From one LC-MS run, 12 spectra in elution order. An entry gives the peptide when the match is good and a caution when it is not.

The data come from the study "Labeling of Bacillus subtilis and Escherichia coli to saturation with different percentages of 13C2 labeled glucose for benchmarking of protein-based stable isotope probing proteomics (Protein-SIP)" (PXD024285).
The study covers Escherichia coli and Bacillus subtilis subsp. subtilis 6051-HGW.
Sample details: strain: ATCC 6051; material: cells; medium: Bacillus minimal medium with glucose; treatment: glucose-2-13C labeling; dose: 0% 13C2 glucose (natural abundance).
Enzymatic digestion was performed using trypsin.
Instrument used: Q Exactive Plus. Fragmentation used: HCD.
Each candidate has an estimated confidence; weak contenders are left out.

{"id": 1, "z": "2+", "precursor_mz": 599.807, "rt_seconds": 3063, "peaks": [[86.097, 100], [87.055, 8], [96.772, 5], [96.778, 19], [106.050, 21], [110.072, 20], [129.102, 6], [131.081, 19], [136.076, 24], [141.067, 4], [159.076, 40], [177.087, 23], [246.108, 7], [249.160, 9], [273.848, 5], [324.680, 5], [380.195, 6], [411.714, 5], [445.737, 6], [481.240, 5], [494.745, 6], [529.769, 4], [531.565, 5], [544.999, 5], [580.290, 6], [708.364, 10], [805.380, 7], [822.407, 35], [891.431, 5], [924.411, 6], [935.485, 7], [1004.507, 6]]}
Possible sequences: {"LEHTINNLSAS": "confident"}
Elemental formula: C50H83N15O19 | Organism: Bacillus subtilis | Stretches of unproven order: L1-H3, I5-N6
Fragment assignments:
86.097 → imm L/I
87.055 → imm N
106.050 → y1
110.072 → imm H
159.076 → y2-H2O
177.087 → y2
246.108 → y3-H2O
380.195 → b3
411.714 → b7 2+
481.240 → b4
708.364 → b6
805.380 → b7-NH3
822.407 → b7
935.485 → b8
1004.507 → b9-H2O

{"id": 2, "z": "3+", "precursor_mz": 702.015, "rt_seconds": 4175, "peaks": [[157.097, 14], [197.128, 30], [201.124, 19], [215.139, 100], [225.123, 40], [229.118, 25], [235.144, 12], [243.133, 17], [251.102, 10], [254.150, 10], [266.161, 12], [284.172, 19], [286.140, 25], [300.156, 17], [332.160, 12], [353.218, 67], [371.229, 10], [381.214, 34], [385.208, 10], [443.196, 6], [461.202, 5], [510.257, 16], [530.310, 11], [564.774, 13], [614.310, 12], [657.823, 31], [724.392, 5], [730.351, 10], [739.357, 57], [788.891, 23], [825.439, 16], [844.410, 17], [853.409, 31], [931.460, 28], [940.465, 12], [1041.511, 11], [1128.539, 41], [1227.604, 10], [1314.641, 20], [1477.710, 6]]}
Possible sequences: {"ELGVEVYSVSTDTH(+57.02)FVHK": "fairly confident"}
Elemental formula: C94H142N24O31 | Organism: Bacillus subtilis | Stretches of unproven order: E1-L2, F15-V16, H17-K18
Fragment assignments:
157.097 → int(GV)
201.124 → int(VE-CO)
215.139 → a2
225.123 → b2-H2O
229.118 → int(VE)
243.133 → b2
251.102 → int(YS)
266.161 → y2-H2O
284.172 → y2
286.140 → int(GVE)
300.156 → b3
381.214 → b4-H2O
385.208 → int(GVEV)
510.257 → b5-H2O
530.310 → y4
564.774 → y9 2+
614.310 → y10 2+
657.823 → y11 2+
724.392 → y5
730.351 → y12-H2O 2+
739.357 → y12 2+
788.891 → y13 2+
825.439 → y6
844.410 → y14-H2O 2+
853.409 → y14 2+
931.460 → y16 2+
940.465 → y7
1041.511 → y8
1128.539 → y9
1227.604 → y10
1314.641 → y11
1477.710 → y12

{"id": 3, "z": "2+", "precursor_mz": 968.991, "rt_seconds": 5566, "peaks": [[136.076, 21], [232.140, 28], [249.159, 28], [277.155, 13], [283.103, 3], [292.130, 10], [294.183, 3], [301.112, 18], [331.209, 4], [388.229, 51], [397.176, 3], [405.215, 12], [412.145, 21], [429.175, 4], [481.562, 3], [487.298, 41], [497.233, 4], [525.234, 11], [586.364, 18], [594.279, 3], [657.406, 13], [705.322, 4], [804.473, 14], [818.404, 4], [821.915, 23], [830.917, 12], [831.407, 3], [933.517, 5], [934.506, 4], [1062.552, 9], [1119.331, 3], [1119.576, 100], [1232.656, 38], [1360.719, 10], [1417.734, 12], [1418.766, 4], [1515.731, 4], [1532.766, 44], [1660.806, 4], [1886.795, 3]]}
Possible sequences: {"LYQN(+0.98)GQIGEEFAVVGVGR": "confident"}
Elemental formula: C86H133N23O28 | Organism: Bacillus subtilis | Stretches of unproven order: L1-Y2, G17-R18
Fragment assignments:
136.076 → imm Y
232.140 → y2
249.159 → a2
277.155 → b2
292.130 → int(YQ)
301.112 → int(QN(+0.98)G)
331.209 → y3
388.229 → y4
405.215 → b3
429.175 → int(QN(+0.98)GQ)
487.298 → y5
586.364 → y6
657.406 → y7
705.322 → b6
804.473 → y8
818.404 → b7
821.915 → y16-H2O 2+
830.917 → y16 2+
933.517 → y9
1062.552 → y10
1119.576 → y11
1232.656 → y12
1360.719 → y13
1417.734 → y14
1515.731 → y15-NH3
1532.766 → y15
1660.806 → y16

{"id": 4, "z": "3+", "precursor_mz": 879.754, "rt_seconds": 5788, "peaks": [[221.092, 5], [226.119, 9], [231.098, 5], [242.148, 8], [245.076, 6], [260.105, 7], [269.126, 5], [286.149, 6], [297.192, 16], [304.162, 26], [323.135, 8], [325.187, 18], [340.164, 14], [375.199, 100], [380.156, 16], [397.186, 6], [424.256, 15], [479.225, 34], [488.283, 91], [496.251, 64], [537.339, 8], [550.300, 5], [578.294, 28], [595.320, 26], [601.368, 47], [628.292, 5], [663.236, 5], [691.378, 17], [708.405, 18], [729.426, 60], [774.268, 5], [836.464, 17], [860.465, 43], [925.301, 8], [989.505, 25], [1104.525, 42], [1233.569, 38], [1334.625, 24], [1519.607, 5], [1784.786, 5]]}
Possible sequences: {"GNPAGVVLQGDDYTEDEM(+15.99)QIIAER selected as M+1": "fairly confident"}
Elemental formula: C110H174N30O43S | Organism: Bacillus subtilis | Stretches of unproven order: G1-P3, G10-M18, E23-R24
Fragment assignments:
226.119 → int(PAG)
231.098 → int(TE)
242.148 → int(LQ)
245.076 → int(ED)
269.126 → b3
286.149 → y2-H2O
304.162 → y2
323.135 → b4-NH3
325.187 → int(PAGV)
340.164 → b4
375.199 → y3
380.156 → b5-NH3
397.186 → b5
424.256 → int(PAGVV)
479.225 → b6-NH3
488.283 → y4
496.251 → b6
537.339 → int(PAGVVL)
578.294 → b7-NH3
595.320 → b7
601.368 → y5
691.378 → b8-NH3
708.405 → b8
729.426 → y6
836.464 → b9

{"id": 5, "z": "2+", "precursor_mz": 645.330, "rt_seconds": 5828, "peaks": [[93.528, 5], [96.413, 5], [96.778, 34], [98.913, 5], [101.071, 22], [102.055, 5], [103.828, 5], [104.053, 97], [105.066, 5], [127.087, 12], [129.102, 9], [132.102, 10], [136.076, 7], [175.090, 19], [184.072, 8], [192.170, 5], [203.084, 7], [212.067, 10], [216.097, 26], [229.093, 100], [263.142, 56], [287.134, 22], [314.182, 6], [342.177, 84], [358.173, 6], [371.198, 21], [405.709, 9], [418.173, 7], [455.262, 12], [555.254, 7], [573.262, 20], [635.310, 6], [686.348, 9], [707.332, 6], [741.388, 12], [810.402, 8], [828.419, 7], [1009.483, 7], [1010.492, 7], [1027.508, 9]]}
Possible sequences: {"NNILSQASQAML": "confident"}
Elemental formula: C53H92N16O19S | Organism: Bacillus subtilis | Stretches of unproven order: S5-A7, Q9-A10
Fragment assignments:
101.071 → imm Q
104.053 → imm M
132.102 → y1
175.090 → int(AM-CO)
203.084 → int(AM)
212.067 → b2-NH3
216.097 → int(SQ)
229.093 → b2
263.142 → y2
287.134 → int(SQA)
314.182 → a3
342.177 → b3
358.173 → int(ASQA)
418.173 → int(SQAM)
455.262 → b4
741.388 → b7
810.402 → b8-H2O
828.419 → b8
1010.492 → b10-NH3
1027.508 → b10

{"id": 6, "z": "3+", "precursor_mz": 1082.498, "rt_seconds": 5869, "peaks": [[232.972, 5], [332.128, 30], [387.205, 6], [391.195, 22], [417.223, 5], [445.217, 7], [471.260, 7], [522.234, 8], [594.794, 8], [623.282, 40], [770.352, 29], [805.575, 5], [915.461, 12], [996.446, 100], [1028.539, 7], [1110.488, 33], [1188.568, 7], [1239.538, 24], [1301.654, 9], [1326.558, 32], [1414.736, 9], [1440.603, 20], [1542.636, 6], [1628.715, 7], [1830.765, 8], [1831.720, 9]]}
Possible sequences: {"MAEIGKEGVLC(+57.02)LLSDSTNSENPEFTMSER selected as M+1": "confident"}
Elemental formula: C134H218N36O51S3 | Organism: Bacillus subtilis | Stretches of unproven order: M1-E3, G5-V9, S14-D15, S16-T17, P22-E23, S27-R29
Fragment assignments:
332.128 → b3
387.205 → int(LC(+57.02)L)
391.195 → y3
445.217 → b4
522.234 → y4
594.794 → b11 2+
623.282 → y5
770.352 → y6
915.461 → b9
996.446 → y8
1028.539 → b10
1110.488 → y9
1188.568 → b11
1239.538 → y10
1301.654 → b12
1326.558 → y11
1414.736 → b13
1440.603 → y12
1628.715 → y14
1830.765 → y16

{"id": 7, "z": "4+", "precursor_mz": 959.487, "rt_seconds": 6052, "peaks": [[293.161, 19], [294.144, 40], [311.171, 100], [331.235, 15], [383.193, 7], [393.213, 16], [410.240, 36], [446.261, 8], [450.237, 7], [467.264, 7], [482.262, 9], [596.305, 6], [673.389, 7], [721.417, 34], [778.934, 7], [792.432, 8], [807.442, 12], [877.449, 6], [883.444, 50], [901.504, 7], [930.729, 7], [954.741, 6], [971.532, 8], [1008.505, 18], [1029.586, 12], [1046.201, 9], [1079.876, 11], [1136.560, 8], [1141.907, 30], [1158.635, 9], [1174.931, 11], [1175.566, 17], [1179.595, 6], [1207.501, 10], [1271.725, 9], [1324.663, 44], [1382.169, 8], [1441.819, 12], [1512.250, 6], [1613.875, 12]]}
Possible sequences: {"NPVVGETIFIDPGHGDQDSGAIGN(+0.98)GLLEKEVNLDIAK selected as M+2": "fairly confident"}
Elemental formula: C167H266N44O59 | Organism: Bacillus subtilis | Stretches of unproven order: N1-V3, F9-I10, P12-D18, S19-I22, G25-L26, E30-V31, N32-L33, I35-K37
Fragment assignments:
293.161 → b3-H2O
294.144 → b3-NH3
311.171 → b3
331.235 → y3
383.193 → int(IDPG)
393.213 → b4-NH3
410.240 → b4
446.261 → y4
450.237 → b5-NH3
467.264 → b5
482.262 → int(PVVGE)
596.305 → b6
673.389 → y6
721.417 → y13 2+
778.934 → y14 2+
792.432 → b8-H2O
807.442 → y15 2+
883.444 → y26 3+
901.504 → y8
954.741 → precursor-NH3 4+
971.532 → y19 2+
1008.505 → y29 3+
1029.586 → y9
1046.201 → y30 3+
1079.876 → y31 3+
1141.907 → y33 3+
1158.635 → y10
1174.931 → y34 3+
1271.725 → y11
1324.663 → y26 2+
1382.169 → y27 2+
1441.819 → y13
1512.250 → y29 2+
1613.875 → y15

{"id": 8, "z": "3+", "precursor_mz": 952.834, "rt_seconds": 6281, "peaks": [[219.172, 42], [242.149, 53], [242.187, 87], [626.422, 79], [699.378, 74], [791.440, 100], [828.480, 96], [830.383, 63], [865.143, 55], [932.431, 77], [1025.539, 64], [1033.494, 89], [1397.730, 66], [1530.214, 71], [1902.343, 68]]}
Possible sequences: {"LKTIAVSDPETIELAIQTLKEENDNA selected as M+1": "fairly confident"}
Elemental formula: C123H207N31O46 | Organism: Bacillus subtilis | Stretches of unproven order: L1-K2, T3-V6, S7-D8, P9-E13, L14-A15, I16-T18, L19-A26
Fragment assignments:
242.149 → int(IQ)
242.187 → b2
626.422 → b6
699.378 → b13 2+
791.440 → b15 2+
828.480 → b8
932.431 → y8

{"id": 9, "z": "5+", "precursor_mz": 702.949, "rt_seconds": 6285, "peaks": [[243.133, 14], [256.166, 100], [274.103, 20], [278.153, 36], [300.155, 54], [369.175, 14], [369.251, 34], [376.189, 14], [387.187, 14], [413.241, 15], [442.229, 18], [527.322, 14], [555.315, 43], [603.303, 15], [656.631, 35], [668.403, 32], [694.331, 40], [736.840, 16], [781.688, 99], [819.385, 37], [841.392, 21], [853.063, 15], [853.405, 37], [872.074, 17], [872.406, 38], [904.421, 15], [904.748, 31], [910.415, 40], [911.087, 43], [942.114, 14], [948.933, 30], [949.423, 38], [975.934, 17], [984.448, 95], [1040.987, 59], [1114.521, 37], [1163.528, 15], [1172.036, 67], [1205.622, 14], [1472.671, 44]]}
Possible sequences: {"AALIEGLLDGTIDFIATDHAPHTEEEKNTEMK selected as M+1": "fairly confident"}
Elemental formula: C152H241N39O54S | Organism: Bacillus subtilis | Stretches of unproven order: A1-L3, E5-G6, T17-A20, P21-E30, M31-K32
Fragment assignments:
243.133 → int(IE)
256.166 → b3
274.103 → int(DGT)
278.153 → y2
300.155 → int(IEG)
369.175 → int(EEK-H2O)
369.251 → b4
376.189 → int(IDF)
387.187 → int(EEK)
413.241 → int(LIEG)
527.322 → a6
555.315 → b6
656.631 → y17 3+
668.403 → b7
694.331 → y18 3+
736.840 → y12 2+
781.688 → y20 3+
819.385 → y21 3+
853.063 → y22 3+
872.074 → y23 3+
872.406 → y23 3+ isotope
910.415 → y24 3+
948.933 → y16 2+
975.934 → y17-NH3 2+
984.448 → y17 2+
1040.987 → y18 2+
1114.521 → y19 2+
1163.528 → y20-NH3 2+
1172.036 → y20 2+
1472.671 → y12

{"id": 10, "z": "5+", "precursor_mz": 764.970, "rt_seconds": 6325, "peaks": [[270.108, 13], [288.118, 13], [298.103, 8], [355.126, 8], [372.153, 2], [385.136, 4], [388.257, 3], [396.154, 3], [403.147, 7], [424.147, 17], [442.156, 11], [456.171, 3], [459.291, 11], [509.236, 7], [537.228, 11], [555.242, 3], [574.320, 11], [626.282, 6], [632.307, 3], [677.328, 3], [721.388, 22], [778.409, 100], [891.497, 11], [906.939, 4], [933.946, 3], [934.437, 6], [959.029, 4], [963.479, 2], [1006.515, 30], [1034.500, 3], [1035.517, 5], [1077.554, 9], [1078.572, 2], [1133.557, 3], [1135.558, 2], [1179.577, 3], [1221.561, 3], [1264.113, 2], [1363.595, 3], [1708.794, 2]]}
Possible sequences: {"EADGSIAALHSVN(+0.98)DLDVTKFADNAADTADIGFDAQLK selected as M+1": "tentative", "EADGSIAALHSVNDLDVTKFADN(+0.98)AADTADIGFDAQLK selected as M+1": "tentative"}
Organism: Bacillus subtilis
Fragment assignments, assuming the first:
288.118 → a3
298.103 → b3-H2O
355.126 → b4-H2O
372.153 → int(ADNA)
388.257 → y3
403.147 → int(DTAD)
442.156 → b5-H2O
459.291 → y4
555.242 → b6-H2O
574.320 → y5
626.282 → b7-H2O
721.388 → y6
778.409 → y7
891.497 → y8
1006.515 → y9
1034.500 → b11-H2O
1077.554 → y10
1133.557 → b12-H2O
1264.113 → b25 2+
1363.595 → b14-H2O
1708.794 → b17

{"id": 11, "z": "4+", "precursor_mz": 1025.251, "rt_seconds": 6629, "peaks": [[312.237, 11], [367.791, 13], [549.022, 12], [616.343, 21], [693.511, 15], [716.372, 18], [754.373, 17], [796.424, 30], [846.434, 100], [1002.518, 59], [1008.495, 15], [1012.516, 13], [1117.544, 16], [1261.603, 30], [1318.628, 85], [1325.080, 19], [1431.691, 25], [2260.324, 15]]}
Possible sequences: {"LDPNKDLPDEQLEILC(+57.02)ESGTDAVIIGGSDGVTEDNVLR selected as M+1": "fairly confident"}
Elemental formula: C172H282N46O67S | Organism: Bacillus subtilis | Stretches of unproven order: L1-L7, P8-D9, E10-E13, I14-I24, G27-S28, G30-V31, T32-E33, D34-R38
Fragment assignments:
616.343 → y5
716.372 → y14 2+
754.373 → b13 2+
796.424 → b7
846.434 → y7
1002.518 → y9
1008.495 → b9
1117.544 → y10
1261.603 → y12
1318.628 → y13
1431.691 → y14

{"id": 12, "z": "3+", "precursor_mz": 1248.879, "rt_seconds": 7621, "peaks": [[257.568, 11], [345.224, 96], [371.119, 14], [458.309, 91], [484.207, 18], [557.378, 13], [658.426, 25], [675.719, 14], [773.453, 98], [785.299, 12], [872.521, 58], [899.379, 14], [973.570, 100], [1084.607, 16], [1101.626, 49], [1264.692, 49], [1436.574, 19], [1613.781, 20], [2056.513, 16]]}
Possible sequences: {"EDGSIDWLDEFEGEGDN(+0.98)GYSDFYQTVDTVILGR selected as M+2": "fairly confident"}
Elemental formula: C164H232N38O63 | Organism: Bacillus subtilis | Stretches of unproven order: E1-E12, G13-F22, L31-R33
Fragment assignments:
345.224 → y3
371.119 → b4-H2O
458.309 → y4
484.207 → b5-H2O
557.378 → y5
658.426 → y6
773.453 → y7
872.521 → y8
973.570 → y9
1084.607 → y10-NH3
1101.626 → y10
1264.692 → y11
1436.574 → b12